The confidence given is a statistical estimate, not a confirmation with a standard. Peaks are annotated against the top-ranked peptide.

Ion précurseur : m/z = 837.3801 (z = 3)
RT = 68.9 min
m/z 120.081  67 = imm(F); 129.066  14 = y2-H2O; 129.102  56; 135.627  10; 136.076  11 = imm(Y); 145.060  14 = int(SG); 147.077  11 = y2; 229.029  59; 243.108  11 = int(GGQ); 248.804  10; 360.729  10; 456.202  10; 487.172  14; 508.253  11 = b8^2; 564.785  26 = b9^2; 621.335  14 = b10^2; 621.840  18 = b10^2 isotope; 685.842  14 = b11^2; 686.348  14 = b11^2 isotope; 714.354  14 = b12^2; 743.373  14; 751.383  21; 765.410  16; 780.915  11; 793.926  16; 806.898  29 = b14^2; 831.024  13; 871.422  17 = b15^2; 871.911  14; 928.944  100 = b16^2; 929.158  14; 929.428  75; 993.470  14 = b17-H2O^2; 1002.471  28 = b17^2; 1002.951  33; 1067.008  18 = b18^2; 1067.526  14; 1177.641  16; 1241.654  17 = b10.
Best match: KEIETYHNLLEGGQEDFESSGAG
Confidence: very high
Formula: C107H160N28O42
Theoretical neutral mass: 2509.1245 Da
Matched intensity: 52%
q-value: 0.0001
Observed mass: 2509.118 Da

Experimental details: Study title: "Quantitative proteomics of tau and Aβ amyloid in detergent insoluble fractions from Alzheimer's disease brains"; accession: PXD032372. The biological source of the sample is Homo sapiens. Recorded for this sample: material: frontal cortex; clinical group: Alzheimer's disease. The enzyme used for digestion was Lys-N. Instrument and fragmentation method: Orbitrap Eclipse, HCD.